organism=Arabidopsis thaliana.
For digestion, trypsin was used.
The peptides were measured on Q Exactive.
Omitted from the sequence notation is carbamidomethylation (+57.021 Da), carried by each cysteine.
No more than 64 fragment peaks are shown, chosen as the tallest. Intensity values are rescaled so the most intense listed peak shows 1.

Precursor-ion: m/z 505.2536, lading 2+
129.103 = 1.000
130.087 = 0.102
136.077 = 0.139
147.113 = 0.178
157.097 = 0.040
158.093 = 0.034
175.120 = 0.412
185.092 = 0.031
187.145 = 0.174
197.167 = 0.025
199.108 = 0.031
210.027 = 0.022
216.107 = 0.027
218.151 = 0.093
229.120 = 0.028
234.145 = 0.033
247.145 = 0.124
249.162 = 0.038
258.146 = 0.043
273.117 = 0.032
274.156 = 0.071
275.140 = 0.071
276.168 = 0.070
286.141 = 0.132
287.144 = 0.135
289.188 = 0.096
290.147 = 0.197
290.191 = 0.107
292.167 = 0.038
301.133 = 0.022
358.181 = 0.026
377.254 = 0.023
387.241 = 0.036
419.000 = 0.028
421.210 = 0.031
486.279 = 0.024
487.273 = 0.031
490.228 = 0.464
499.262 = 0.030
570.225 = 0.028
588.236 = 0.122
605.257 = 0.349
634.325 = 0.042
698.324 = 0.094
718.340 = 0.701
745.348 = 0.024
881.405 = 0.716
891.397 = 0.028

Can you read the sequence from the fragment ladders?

The uncharged mass of the precursor at m/z 505.2536 (2+) is 1008.493 Da.

y series, read from the C-terminus, starting from water plus a proton (19.018):
y1 175.120: +156.102 = R
y2 290.147: +115.027 = D
y4 490.228: +200.081 = a gap that fits A + E (order open)
y5 605.257: +115.029 = D
y6 718.340: +113.083 = L/I
y7 881.405: +163.065 = Y
The last y ion falls 128.09 short of MH+, which corresponds to K

The steps fix KYLD<200.081>DR, where a mass stands for residues that they leave open. L stands for leucine or isoleucine, which have the same mass.

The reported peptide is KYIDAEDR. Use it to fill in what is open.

200.081 = AE (calculated 200.080)
Its calculated mass is 1008.488 Da, and the precursor gives 1008.493.

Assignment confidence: 0.99
Annotated peaks: immonium Y at 136.077; y1-NH3 at 158.093; y1 at 175.120; ID internal at 229.120; y2-NH3 at 273.117; b2-H2O at 274.156; b2-NH3 at 275.140; y2 at 290.147; b2 at 292.167; a3 at 377.254; b3-H2O at 387.241; y4 at 490.228; y5 at 605.257; y6 at 718.340; y7 at 881.405